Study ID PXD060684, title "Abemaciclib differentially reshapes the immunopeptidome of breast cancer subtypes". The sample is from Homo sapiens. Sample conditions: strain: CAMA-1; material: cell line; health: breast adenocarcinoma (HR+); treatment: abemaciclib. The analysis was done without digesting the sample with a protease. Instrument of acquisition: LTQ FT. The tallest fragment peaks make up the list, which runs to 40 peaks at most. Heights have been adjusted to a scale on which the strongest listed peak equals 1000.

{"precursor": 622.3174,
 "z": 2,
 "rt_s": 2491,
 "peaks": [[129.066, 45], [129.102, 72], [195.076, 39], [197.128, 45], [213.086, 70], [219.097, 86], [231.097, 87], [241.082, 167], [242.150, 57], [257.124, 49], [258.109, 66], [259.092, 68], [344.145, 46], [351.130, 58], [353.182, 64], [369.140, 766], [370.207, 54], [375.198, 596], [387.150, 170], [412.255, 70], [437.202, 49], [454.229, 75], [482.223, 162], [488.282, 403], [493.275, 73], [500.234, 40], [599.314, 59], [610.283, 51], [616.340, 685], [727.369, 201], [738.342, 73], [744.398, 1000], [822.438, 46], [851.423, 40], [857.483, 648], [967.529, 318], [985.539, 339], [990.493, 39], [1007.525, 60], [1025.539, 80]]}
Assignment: EEQLQQIRAE, probability 0.99
PTMs: none
Formula: C51H86N16O20
Error: -0.1 ppm
Matched intensity: 90%
Backbone bonds with an ion: 7 of 9
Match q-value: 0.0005
Taxon: Homo sapiens
Precursor neutral mass: 1242.620 Da
Order not shown by the fragments: A9-E10
Peak labels: 219.097 y2, 231.097 a2, 241.082 b2-H2O, 242.150 int(QL), 257.124 int(QQ), 258.109 int(EQ), 259.092 b2, 369.140 b3-H2O, 370.207 int(QLQ), 375.198 y3, 387.150 b3, 482.223 b4-H2O, 488.282 y4, 493.275 y8++, 500.234 b4, 599.314 y5-NH3, 610.283 b5-H2O, 616.340 y5, 727.369 y6-NH3, 738.342 b6-H2O, 744.398 y6, 851.423 b7-H2O, 857.483 y7, 967.529 y8-H2O, 985.539 y8, 1007.525 b8-H2O, 1025.539 b8